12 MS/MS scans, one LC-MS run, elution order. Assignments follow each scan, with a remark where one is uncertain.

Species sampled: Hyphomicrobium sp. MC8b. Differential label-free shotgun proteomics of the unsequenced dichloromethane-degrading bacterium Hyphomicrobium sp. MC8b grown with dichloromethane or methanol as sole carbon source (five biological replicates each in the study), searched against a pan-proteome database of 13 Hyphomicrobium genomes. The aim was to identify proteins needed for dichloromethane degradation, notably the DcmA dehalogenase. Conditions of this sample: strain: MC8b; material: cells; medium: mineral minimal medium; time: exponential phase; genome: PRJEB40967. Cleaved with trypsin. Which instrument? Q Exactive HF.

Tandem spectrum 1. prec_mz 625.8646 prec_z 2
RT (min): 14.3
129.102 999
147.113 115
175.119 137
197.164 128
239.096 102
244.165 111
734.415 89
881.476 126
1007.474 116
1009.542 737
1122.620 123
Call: KLSQ(deam)YLVSRR, moderate
Neutral mass: 1249.715 Da
Labelled peaks: y1+ at 175.119, b6+ at 734.415, y8+ at 1009.542, y9+ at 1122.620

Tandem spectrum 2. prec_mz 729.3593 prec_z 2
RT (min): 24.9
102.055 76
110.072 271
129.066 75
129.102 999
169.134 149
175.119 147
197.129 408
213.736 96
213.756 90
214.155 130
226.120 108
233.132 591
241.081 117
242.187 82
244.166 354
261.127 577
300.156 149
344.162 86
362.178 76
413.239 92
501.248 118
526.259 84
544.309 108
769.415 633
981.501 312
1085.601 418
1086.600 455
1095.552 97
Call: M(ox)LTNPDPQTQAPK picked at isotope +1, very high
Formula: C61H101N17O22S
Theoretical neutral mass: 1455.7028 Da
Explained intensity: 64%
Backbone bonds with an ion: 6 of 12
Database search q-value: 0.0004
Protein: Polyhydroxyalkanoate synthesis repressor PhaR (SAMN04488557_2763, A0A1I7NQ15)
Neutral mass: 1456.704 Da (M+1 peak)
Labelled peaks: y1-H2O+ at 129.102, b2-CH4SO+ at 197.129, internal PQ at 226.120, a2+ at 233.132, y2+ at 244.166, b2+ at 261.127, b3-H2O+ at 344.162, b3+ at 362.178, internal PQTQA at 526.259, y5+ at 544.309, y7+ at 769.415, y9+ at 981.501, y10+ at 1095.552

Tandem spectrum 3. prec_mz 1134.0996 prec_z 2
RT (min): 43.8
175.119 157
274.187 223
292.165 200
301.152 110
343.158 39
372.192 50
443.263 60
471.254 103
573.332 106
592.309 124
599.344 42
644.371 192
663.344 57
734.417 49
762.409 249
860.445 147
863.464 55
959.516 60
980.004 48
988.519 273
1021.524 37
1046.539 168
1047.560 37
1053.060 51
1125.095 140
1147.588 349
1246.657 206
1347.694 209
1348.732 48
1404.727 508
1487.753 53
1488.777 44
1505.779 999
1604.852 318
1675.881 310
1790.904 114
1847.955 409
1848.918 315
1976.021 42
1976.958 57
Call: no peptide assigned
Neutral mass: 2266.185 Da

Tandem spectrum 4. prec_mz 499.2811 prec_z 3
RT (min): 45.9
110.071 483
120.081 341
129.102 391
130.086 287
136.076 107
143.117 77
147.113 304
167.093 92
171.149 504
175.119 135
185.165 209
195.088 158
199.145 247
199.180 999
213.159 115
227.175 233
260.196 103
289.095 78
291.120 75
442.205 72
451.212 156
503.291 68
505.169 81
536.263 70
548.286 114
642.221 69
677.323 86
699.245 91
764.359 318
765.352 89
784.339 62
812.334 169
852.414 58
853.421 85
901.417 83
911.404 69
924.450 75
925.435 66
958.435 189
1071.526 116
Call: LIVVLGHSEC(pam)GAVK, moderate
Neutral mass: 1494.821 Da
Labelled peaks: imm(H) at 110.071, y1-H2O+ at 129.102, y1-NH3+ at 130.086, y1+ at 147.113, internal GH-CO at 167.093, internal VV-CO at 171.149, internal IV-CO at 185.165, internal GH at 195.088, internal VV at 199.145, a2+ at 199.180, internal IV at 213.159, b2+ at 227.175, y8-H2O++ at 442.205, y8++ at 451.212, y10++ at 536.263, y5+ at 548.286, y6+ at 677.323, y7+ at 764.359, y8+ at 901.417, y9+ at 958.435, y10+ at 1071.526

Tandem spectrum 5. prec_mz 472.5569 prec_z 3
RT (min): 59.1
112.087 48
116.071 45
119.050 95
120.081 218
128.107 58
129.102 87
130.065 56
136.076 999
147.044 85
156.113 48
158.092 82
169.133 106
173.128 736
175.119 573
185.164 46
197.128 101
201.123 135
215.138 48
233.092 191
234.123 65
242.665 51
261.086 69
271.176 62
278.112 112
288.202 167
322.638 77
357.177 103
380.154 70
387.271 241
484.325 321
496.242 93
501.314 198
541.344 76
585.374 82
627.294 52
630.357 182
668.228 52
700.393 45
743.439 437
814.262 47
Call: YNFPGDDTPVIR plus a sodium ion in place of a proton (+21.982 Da), site not determined, high
Neutral mass: 1414.649 Da
Labelled peaks: imm(R-NH3) at 112.087, imm(F) at 120.081, imm(Y) at 136.076, y1-NH3+ at 158.092, internal PV-CO at 169.133, y1+ at 175.119, internal PV at 197.128, y4++ at 242.665, b2-NH3+ at 261.086, y2-NH3+ at 271.176, b2+ at 278.112, y2+ at 288.202, y3+ at 387.271, y4+ at 484.325, y9++ at 496.242, y5+ at 585.374, y6+ at 700.393, b7-NH3+ at 814.262

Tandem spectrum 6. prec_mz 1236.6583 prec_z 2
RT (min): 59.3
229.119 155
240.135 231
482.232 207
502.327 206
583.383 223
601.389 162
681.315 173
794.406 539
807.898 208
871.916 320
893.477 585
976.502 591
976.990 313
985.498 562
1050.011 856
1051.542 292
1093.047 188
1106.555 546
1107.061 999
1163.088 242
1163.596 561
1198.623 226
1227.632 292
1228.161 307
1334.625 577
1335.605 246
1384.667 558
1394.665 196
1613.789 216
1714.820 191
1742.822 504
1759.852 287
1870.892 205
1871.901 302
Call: RMGHAGAIVSAFGESAAEKVEILK picked at isotope +1, very high
Formula: C108H179N31O33S
Theoretical neutral mass: 2470.3002 Da
Explained intensity: 82%
Backbone bonds with an ion: 14 of 23
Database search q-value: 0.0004
Neutral mass: 2471.302 Da (M+1 peak)
Labelled peaks: internal VE at 229.119, b4+ at 482.232, y4+ at 502.327, y5-H2O+ at 583.383, y5+ at 601.389, b7+ at 681.315, b8+ at 794.406, b18++ at 871.916, b9+ at 893.477, b20-H2O++ at 976.502, b20-NH3++ at 976.990, b20++ at 985.498, b21++ at 1050.011, b11+ at 1051.542, b22++ at 1106.555, b22++ isotope at 1107.061, b23++ at 1163.088, b23++ isotope at 1163.596, b12+ at 1198.623, parent-NH3++ at 1227.632, b14+ at 1384.667, b17+ at 1613.789, a18+ at 1714.820, b18+ at 1742.822, b19+ at 1870.892, b19+ isotope at 1871.901

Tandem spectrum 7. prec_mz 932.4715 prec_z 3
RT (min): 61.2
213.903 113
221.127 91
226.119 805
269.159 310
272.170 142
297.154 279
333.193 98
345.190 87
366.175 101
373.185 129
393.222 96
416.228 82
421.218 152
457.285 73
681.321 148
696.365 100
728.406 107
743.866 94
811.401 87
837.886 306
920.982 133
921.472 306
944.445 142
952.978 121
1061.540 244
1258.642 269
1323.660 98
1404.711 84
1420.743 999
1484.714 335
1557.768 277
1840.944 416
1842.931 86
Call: APGAFSASTVPSVHPYVM(ox)MNYLGKPR picked at isotope +2, low; APGAFSASTVPSVHPYVMM(ox)NYLGKPR picked at isotope +2, low
Neutral mass: 2794.393 Da (M+2 peak)
Labelled peaks for the first candidate: b3+ at 226.119, a4+ at 269.159, y2+ at 272.170, b4+ at 297.154, internal PGAF at 373.185, internal PSVH at 421.218, y4+ at 457.285, y13++ at 811.401, y16-CH4SO++ at 920.982, y16++ at 952.978, y12-CH4SO+ at 1420.743, y12+ at 1484.714, y16-CH4SO+ at 1840.944

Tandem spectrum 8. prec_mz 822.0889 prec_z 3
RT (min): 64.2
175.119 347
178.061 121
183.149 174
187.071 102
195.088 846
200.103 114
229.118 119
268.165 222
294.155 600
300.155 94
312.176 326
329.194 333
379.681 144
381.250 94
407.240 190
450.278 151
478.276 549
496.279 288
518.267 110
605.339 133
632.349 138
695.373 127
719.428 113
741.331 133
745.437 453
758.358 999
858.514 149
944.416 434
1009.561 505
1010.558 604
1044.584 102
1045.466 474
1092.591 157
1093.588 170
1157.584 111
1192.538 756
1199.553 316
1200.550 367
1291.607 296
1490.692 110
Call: GHVLAPGLIDAQVFTGEPGYEHR picked at isotope +1, very high
Formula: C111H167N31O33
Theoretical neutral mass: 2462.2343 Da
Explained intensity: 70%
Backbone bonds with an ion: 16 of 22
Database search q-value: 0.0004
Protein: Dihydroorotase (HYPDE_35178, N0B8U2)
Neutral mass: 2463.245 Da (M+1 peak)
Labelled peaks: y1+ at 175.119, internal DA at 187.071, b2+ at 195.088, internal AQ at 200.103, internal ID at 229.118, internal PGL at 268.165, b3+ at 294.155, internal IDA at 300.155, y2+ at 312.176, y6++ at 379.681, internal VLAP at 381.250, b4+ at 407.240, b5+ at 478.276, internal PGLID at 496.279, b7+ at 632.349, y6-NH3+ at 741.331, b8+ at 745.437, y6+ at 758.358, b9+ at 858.514, y8+ at 944.416, b11+ at 1044.584, y9+ at 1045.466, y10+ at 1192.538, y11+ at 1291.607, y13+ at 1490.692

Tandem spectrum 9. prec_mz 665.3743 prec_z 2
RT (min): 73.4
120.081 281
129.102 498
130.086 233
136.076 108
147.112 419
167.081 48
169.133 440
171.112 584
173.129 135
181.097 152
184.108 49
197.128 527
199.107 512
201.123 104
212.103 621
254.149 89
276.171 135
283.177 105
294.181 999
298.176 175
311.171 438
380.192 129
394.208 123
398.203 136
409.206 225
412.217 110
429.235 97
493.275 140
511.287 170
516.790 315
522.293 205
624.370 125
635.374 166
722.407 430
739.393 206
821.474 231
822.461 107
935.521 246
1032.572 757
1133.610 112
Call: unassigned
Neutral mass: 1328.734 Da

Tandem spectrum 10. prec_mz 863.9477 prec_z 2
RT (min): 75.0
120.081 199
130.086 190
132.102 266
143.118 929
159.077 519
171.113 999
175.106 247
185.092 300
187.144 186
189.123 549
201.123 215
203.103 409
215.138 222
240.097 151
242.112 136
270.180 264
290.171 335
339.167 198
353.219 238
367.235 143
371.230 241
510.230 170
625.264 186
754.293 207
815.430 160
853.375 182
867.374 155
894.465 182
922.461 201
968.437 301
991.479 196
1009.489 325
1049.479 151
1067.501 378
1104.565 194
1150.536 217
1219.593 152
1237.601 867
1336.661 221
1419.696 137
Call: AVVTLES(fo)GHSIDVTTGL, low; AVVTLESGHS(fo)IDVTTGL, low
Protein: Large ribosomal subunit protein uL23 (rplW, N0B7F8)
Neutral mass: 1725.881 Da
Labelled peaks for the first candidate: y1+ at 132.102, a2+ at 143.118, internal TG at 159.077, b2+ at 171.113, internal TT-CO at 175.106, internal TT-H2O at 185.092, internal TL-CO at 187.144, y2+ at 189.123, internal VT at 201.123, internal TT at 203.103, internal TL at 215.138, b3+ at 270.180, y3+ at 290.171, b4-H2O+ at 353.219, b4+ at 371.230, a9+ at 894.465, b9+ at 922.461, b10-H2O+ at 991.479, b10+ at 1009.489, b11-H2O+ at 1104.565, b12-H2O+ at 1219.593, b12+ at 1237.601, b13+ at 1336.661, b14-H2O+ at 1419.696

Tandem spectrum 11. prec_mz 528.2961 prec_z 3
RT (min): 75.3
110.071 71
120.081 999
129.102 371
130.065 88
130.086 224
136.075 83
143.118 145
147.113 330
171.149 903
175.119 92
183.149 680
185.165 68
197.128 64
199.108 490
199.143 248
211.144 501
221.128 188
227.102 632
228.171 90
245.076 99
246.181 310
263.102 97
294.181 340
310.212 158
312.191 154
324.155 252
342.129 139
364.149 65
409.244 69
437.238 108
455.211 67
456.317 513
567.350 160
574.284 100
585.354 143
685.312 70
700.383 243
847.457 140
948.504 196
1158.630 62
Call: no confident match
Neutral mass: 1581.866 Da

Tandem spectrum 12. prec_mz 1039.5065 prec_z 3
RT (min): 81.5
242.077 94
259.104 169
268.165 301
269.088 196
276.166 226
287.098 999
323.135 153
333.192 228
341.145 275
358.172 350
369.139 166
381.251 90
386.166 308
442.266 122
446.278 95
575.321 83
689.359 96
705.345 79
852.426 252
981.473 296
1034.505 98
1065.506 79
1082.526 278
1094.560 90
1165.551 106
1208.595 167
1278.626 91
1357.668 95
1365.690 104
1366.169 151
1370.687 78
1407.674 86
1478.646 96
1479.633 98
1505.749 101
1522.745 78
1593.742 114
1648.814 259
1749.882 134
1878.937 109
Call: DGNVPAVIYGNHETPETINLEYNELWK picked at isotope +1, high
Formula: C140H207N35O46
Theoretical neutral mass: 3114.4934 Da
Explained intensity: 71%
Backbone bonds with an ion: 14 of 26
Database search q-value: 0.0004
Protein: Large ribosomal subunit protein bL25 (rplY, N0B9H4)
Neutral mass: 3115.498 Da (M+1 peak)
Labelled peaks: a3+ at 259.104, internal VPA at 268.165, b3-H2O+ at 269.088, b3+ at 287.098, y2+ at 333.192, a4+ at 358.172, b4-NH3+ at 369.139, internal PAVI at 381.251, b4+ at 386.166, internal TINL at 442.266, y3+ at 446.278, y4+ at 575.321, y5+ at 689.359, y6+ at 852.426, y7+ at 981.473, y17++ at 1065.506, b11-H2O+ at 1082.526, y8+ at 1094.560, y9+ at 1208.595, y23++ at 1365.690, y13+ at 1648.814, y14+ at 1749.882, y15+ at 1878.937